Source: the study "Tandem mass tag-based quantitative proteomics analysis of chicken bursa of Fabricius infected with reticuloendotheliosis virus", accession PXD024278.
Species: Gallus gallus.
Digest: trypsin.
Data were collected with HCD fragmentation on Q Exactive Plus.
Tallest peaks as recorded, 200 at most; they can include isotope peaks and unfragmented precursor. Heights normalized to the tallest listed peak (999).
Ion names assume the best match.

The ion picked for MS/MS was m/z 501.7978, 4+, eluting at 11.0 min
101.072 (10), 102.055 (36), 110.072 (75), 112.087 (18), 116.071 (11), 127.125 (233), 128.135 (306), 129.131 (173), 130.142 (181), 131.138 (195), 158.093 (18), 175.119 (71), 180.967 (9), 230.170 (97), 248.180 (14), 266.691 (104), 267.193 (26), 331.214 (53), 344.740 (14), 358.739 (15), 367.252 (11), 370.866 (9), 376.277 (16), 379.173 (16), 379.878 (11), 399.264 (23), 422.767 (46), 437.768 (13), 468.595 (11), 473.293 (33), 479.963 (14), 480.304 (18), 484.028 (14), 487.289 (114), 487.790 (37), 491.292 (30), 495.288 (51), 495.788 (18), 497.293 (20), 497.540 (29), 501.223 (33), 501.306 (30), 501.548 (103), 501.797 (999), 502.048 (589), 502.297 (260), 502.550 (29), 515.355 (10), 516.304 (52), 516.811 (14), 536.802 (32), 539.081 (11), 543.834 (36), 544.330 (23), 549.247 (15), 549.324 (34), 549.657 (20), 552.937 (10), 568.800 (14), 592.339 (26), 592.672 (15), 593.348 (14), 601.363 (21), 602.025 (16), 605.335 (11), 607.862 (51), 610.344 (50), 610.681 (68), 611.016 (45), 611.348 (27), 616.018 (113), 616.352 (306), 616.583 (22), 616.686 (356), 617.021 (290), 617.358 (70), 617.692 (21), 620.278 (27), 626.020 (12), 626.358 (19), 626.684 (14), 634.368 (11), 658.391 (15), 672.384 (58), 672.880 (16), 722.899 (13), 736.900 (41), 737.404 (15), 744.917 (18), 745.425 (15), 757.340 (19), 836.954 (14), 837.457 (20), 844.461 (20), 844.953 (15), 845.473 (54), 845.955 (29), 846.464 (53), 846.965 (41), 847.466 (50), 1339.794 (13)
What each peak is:
* 501.797 = precursor++++
* 502.048 = precursor++++ iso1
* 128.135 = reporter ion
* 616.352 = int EEK(+229.16)
* 502.297 = precursor++++ iso2
* 127.125 = reporter ion
* 131.138 = reporter ion
* 130.142 = reporter ion
* 129.131 = reporter ion
* 487.289 = b4++
* 266.691 = y2++
* 230.170 = tag ion
* 175.119 = y1+
* 610.681 = b9+++
* 672.384 = b7++
* 331.214 = y3++
* 516.304 = y6++
* 607.862 = b6++
* 422.767 = b3++
* 611.016 = b9+++ iso1
* 736.900 = b8++
* 487.790 = b4++ iso1
* 543.834 = b5++
* 102.055 = E immonium
* 549.324 = y9+++
* 502.550 = precursor++++ iso3
* 497.540 = precursor-NH3++++
* 611.348 = b9+++ iso2
* 267.193 = y2++ iso1
* 549.657 = y9+++ iso1
* 497.293 = precursor-H2O++++
* 158.093 = y1-NH3+
* 112.087 = R-NH3 immonium
* 672.880 = b7++ iso1
* 737.404 = b8++ iso1
* 358.739 = b2++
* 101.072 = Q immonium
* 515.355 = y2-NH3+
Top hit: (+229.16)-EK(+229.16)QELQEEK(+229.16)R
Chance of being right: 99%
Other contenders: none
Chemical formula: C78[13C]12H153N20[15N]3O27
Explained intensity: 67%
Neutral mass: 2003.162 Da